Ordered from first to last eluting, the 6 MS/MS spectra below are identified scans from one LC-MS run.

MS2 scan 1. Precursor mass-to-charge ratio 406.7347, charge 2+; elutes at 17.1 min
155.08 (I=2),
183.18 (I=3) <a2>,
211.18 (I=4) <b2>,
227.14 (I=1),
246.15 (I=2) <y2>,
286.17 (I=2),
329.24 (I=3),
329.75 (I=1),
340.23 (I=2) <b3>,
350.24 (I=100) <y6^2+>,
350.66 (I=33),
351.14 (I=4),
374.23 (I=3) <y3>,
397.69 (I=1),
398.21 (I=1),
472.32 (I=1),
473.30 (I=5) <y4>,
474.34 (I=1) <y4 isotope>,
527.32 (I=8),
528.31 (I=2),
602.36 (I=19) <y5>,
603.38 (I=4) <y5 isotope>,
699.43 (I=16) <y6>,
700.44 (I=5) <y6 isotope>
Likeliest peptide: IPEVQAR - 99%
PTMs: none
Mass error: -0.4 ppm
Matched intensity: 73%
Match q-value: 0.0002
Species: Bifidobacterium longum
Observed mass: 811.455 Da

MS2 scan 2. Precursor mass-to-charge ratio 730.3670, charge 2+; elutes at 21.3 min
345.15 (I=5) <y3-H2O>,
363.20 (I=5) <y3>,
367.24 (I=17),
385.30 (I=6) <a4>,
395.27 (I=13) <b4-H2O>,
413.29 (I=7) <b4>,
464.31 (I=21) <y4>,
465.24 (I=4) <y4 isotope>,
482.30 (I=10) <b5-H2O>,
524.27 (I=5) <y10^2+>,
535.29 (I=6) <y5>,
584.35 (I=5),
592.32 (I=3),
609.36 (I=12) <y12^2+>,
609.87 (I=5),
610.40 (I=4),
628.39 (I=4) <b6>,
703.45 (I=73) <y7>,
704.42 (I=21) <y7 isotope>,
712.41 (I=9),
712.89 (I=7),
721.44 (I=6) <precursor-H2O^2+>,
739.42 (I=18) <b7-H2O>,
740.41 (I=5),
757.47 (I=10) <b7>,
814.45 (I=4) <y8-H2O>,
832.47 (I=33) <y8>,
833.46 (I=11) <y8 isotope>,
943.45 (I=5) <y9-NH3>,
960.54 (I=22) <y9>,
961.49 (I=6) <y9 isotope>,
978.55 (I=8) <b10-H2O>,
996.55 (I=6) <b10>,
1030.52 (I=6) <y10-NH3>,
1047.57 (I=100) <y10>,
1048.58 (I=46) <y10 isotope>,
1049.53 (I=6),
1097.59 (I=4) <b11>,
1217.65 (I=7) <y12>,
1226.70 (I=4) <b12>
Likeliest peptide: ELGISQEPAATESK - 99%
PTMs: none
Mass error: -0.5 ppm
Matched intensity: 89%
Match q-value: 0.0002
Species: Bifidobacterium longum
Observed mass: 1458.719 Da

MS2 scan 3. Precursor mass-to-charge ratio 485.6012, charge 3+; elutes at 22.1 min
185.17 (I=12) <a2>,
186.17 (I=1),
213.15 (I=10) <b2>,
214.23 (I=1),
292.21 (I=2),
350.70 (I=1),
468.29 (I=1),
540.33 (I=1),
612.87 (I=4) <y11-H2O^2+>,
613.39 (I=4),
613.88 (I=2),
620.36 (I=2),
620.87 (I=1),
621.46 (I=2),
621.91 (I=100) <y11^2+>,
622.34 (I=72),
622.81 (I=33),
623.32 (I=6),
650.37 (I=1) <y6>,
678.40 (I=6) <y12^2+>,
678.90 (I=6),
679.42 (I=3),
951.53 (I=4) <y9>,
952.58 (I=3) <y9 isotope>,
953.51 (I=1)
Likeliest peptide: VIYKPGFTESVSK - 90%
PTMs: none
Mass error: +0.1 ppm
Matched intensity: 50%
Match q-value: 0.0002
Species: Bifidobacterium longum
Observed mass: 1453.782 Da

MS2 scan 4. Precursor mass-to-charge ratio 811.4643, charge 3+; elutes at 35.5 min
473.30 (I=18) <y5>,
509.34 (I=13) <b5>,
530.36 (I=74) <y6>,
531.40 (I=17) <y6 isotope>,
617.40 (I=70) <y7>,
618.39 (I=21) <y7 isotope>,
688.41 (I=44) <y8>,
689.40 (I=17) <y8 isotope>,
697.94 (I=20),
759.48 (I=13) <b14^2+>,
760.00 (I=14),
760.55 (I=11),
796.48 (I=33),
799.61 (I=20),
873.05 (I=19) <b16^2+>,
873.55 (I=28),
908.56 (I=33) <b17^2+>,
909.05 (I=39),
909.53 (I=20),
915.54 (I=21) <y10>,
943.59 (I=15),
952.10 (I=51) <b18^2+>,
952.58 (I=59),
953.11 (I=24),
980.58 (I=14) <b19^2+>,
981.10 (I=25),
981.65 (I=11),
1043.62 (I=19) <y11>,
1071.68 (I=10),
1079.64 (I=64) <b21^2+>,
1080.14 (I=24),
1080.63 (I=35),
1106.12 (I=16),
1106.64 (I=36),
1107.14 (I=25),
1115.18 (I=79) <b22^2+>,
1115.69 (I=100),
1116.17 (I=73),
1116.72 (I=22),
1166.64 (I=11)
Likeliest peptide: KPAVIPVLEVTEIQNLASGPTAGK - 90%
PTMs: none
Mass error: +1.0 ppm
Matched intensity: 47%
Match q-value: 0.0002
Species: Bifidobacterium longum
Observed mass: 2431.371 Da

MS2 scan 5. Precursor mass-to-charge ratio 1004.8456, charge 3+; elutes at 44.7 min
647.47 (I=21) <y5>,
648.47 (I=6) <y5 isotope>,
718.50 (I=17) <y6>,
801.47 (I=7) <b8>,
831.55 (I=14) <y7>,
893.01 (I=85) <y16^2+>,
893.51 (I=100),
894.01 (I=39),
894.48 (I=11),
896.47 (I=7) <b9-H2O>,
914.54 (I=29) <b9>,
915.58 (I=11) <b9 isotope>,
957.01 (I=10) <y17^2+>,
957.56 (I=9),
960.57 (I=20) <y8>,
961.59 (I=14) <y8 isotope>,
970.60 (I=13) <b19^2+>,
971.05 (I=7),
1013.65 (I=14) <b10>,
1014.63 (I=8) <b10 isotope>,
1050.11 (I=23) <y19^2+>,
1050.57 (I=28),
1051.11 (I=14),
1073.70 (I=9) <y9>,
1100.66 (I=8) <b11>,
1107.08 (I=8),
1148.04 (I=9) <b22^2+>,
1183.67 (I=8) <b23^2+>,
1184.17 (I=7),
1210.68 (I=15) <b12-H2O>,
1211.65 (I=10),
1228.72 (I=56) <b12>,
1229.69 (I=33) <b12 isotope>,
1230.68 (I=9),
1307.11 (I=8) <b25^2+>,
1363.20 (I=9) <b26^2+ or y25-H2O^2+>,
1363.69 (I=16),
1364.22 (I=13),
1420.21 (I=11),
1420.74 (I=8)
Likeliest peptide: LGVDTDSLIVSQPDNGEQALEIADMLIR - 90%
PTMs: none
Mass error: +0.9 ppm
Matched intensity: 61%
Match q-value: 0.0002
Species: Bifidobacterium longum
Observed mass: 3011.515 Da

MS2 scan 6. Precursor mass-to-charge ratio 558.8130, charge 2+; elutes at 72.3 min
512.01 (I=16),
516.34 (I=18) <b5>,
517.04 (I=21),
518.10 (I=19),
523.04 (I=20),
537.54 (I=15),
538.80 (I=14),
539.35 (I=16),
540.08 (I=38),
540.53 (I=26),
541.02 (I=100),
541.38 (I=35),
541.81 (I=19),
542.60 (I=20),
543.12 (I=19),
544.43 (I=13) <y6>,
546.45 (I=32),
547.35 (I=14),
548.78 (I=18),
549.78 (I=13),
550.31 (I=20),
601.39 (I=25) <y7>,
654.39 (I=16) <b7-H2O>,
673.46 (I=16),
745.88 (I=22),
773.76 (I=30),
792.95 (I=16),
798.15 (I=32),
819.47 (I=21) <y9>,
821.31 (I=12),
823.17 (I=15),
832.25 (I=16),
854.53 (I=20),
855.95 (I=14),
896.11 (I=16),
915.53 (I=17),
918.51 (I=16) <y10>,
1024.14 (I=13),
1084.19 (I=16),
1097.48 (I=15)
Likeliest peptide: VVVSMGVGAAAR - 90%
PTMs: none
Mass error: -0.6 ppm
Matched intensity: 13%
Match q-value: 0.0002
Species: Bifidobacterium longum
Observed mass: 1115.611 Da

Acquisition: Species in the dataset: Bifidobacterium longum subsp. infantis and Bifidobacterium longum subsp. infantis ATCC 15697 = JCM 1222 = DSM 20088. The study tests whether Bifidobacterium longum subsp. infantis can use the nitrogen in N-acetylglucosamine (NAG), an amino sugar residue of human milk oligosaccharides, as a nitrogen source. The type strain was grown in modified MRS with complex nitrogen, L-cysteine only, or L-cysteine plus NAG, in triplicate. Some cultures carried 15N-labeled NAG or 15N-labeled L-cysteine so that incorporation into the proteome could be tracked and compared. Experimental condition: strain: ATCC 15697 (UMA 272); material: cells; medium: modified MRS with L-cysteine 0.03% only; time: mid-exponential phase. The proteins underwent trypsin digestion. MS used: Orbitrap Fusion. Fragment m/z values are accurate only to about 0.5.